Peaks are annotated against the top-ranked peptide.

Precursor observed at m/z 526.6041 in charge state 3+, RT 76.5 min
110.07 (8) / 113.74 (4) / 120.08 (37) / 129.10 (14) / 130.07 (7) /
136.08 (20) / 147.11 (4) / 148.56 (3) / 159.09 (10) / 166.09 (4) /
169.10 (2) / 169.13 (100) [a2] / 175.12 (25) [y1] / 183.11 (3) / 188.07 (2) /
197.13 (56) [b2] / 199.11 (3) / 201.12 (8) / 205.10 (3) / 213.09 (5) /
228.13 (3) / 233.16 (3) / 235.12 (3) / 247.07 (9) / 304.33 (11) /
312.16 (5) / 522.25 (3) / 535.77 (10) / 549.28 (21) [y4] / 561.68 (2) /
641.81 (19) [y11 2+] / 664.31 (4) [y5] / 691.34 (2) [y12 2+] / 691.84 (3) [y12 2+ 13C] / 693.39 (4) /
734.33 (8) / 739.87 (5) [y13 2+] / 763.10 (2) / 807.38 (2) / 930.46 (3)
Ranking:
  VPVPDVSVVDLTC(+57.02)R, carrying a sodium ion in place of a proton (+21.982 Da) at an undetermined site: 40%
  something else: 60%

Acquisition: Proteolytic enzyme: trypsin. Spectrometer: Q Exactive.